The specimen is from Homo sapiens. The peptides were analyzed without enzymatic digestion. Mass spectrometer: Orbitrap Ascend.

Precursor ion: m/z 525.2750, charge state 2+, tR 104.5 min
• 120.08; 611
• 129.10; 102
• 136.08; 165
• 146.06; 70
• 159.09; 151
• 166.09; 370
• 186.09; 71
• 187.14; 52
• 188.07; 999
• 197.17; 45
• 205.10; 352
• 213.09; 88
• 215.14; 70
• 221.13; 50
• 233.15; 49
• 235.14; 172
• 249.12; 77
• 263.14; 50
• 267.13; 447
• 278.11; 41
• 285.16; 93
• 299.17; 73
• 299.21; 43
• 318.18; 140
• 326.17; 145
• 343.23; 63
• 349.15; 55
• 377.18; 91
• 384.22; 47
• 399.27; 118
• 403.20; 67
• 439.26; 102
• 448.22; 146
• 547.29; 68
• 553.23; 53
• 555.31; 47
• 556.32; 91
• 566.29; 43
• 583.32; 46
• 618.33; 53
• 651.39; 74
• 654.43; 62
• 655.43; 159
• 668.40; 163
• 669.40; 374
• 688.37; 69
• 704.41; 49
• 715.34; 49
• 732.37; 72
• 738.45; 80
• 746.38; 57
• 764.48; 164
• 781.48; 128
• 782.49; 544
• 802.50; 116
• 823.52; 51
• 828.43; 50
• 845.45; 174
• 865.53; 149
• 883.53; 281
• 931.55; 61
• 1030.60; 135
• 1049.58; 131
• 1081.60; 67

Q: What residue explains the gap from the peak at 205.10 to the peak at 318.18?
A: Gap 113.08: leucine or isoleucine (L/I), residue mass 113.08.

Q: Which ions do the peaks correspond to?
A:
mz,ion
205.10,y1+ +W
318.18,y2+ +L
263.14,b2+ +VY
377.18,b3+ +N
448.22,b4+ +A
547.29,b5+ +V
618.33,b6+ +A
732.37,b7+ +N
845.45,b8+ +L
715.34,b7-NH3+
828.43,b8-NH3+
235.14,a2+
136.08,imm. Y
159.09,imm. W

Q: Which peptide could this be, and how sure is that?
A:
1. VYNAVANLW - 99%
Probable co-eluting peptide: KTLPDILTF (2+), giving y1+ 166.09, y2+ 267.13, b3+ 343.23, b5+ 555.31, b6+ 668.40, b7+ 781.48